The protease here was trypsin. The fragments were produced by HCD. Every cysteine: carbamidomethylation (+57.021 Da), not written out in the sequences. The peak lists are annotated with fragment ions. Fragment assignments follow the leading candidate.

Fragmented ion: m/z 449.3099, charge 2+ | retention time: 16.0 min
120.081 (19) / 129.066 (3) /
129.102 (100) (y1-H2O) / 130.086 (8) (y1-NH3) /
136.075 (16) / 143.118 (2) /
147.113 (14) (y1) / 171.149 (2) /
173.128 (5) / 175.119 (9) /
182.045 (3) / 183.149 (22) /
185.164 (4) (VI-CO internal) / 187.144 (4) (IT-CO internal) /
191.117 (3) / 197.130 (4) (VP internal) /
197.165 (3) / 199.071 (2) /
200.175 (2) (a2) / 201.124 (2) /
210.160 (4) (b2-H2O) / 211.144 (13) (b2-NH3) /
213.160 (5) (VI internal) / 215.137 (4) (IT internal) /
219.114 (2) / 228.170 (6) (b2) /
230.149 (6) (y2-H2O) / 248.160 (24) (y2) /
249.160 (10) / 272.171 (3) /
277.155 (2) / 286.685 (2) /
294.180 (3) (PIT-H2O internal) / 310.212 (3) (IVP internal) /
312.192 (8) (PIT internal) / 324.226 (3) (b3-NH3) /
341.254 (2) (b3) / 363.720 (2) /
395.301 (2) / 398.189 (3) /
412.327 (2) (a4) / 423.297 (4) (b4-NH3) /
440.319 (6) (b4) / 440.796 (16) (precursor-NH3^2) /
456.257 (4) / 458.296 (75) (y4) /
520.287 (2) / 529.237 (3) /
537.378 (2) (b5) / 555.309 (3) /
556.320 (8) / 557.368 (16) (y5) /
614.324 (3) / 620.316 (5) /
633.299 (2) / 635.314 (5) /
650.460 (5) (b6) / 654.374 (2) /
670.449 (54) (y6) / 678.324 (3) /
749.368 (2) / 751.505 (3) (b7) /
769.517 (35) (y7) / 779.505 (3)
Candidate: KVIVPITK (prob. 0.99)
Modified residues: none; Chemical formula: C43H80N10O10; Mass error: -0.7 ppm; Bonds covered: 7 of 7; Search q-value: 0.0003; Order taken from the database: none